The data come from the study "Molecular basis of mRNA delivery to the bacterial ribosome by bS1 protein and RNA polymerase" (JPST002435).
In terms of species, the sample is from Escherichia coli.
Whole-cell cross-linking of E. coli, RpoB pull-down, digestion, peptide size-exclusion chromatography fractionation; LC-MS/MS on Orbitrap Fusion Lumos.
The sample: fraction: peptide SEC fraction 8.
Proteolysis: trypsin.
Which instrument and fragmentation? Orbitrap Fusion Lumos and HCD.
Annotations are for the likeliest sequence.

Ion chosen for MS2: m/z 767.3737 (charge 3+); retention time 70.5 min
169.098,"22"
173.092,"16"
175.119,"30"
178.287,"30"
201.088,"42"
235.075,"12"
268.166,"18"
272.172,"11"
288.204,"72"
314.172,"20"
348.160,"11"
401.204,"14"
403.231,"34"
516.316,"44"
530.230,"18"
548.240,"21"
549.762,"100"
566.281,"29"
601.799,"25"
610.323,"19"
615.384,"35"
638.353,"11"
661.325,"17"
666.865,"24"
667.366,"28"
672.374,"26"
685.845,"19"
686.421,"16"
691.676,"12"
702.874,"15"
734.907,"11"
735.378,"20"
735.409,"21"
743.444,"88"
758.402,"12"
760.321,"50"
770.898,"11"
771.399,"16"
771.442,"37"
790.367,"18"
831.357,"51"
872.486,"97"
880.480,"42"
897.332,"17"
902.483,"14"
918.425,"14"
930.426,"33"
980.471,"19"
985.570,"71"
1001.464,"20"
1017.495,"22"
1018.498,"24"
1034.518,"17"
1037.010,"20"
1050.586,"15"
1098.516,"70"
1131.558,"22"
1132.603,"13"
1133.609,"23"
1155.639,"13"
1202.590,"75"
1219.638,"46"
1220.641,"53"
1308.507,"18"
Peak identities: 268.166 internal PAV | 549.762 y10(2+) | 672.374 b6 | 743.444 a7 | 760.321 y6 | 771.442 b7 | 831.357 y7 | 902.483 b8 | 930.426 y8 | 1001.464 y9 | 1034.518 y10-CH4SO | 1098.516 y10 | 1131.558 b10 | 1202.590 b11
Candidate: VPYIAQVMNDAPAVASTDYM[Oxidation]K 0.90
Formula: C101H158N24O33S2 | Precursor error: +5.6 ppm | Protein match: Pyruvate dehydrogenase E1 component (aceE, P0AFG9) | Protein's organism: Escherichia coli | Order taken from the database: V1-Q6, N9-D10, S16-K21